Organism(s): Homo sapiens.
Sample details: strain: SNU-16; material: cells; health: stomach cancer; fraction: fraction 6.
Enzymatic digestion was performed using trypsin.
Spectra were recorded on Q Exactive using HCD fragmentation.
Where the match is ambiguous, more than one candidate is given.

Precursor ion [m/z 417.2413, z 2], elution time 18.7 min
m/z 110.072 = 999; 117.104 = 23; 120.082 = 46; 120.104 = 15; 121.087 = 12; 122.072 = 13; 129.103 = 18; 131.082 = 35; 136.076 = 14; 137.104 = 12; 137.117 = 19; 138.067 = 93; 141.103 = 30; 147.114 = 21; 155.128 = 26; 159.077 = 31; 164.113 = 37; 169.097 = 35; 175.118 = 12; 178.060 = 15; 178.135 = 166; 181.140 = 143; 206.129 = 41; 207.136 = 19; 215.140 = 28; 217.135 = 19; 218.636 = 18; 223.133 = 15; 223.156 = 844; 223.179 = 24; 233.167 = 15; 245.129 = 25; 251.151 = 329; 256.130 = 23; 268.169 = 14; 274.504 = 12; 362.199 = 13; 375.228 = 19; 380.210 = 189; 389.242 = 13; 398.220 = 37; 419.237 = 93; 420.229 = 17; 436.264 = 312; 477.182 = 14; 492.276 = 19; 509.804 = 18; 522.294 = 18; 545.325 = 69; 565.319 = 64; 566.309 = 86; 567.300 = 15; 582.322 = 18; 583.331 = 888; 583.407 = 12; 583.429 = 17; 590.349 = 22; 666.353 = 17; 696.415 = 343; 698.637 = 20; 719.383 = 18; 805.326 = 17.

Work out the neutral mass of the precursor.
832.468 Da, the result of (m/z minus 1.00728) times 2.

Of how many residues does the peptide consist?
A total of 7 residues.

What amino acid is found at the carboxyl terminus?
Arginine (R)

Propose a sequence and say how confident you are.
{"HIFPASR[+6.0201]": "high, 98%"}

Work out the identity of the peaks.
110.07  imm H
120.08  imm F
131.08  int. AS-CO
141.10  int. PA-CO
159.08  int. AS
164.11  y(1)-NH3
169.10  int. PA
181.14  y(1)
217.14  int. FP-CO
218.64  y(4)++
223.16  a(2)
245.13  int. FP
251.15  b(2)
256.13  int. PAS
268.17  y(2)
380.21  b(3)-H2O
398.22  b(3)
419.24  y(4)-NH3
436.26  y(4)
565.32  y(5)-H2O
566.31  b(5)
583.33  y(5)
696.42  y(6)

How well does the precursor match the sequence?
Using the theoretical m/z of 417.2398, one obtains an error of +3.5 ppm.

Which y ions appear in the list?
y1, y2, y4, y5 and y6.

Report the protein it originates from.
Protein FAM50A (FAM50A, Q14320), residues 317 to 323 (not unique: other genes encoding it, 1).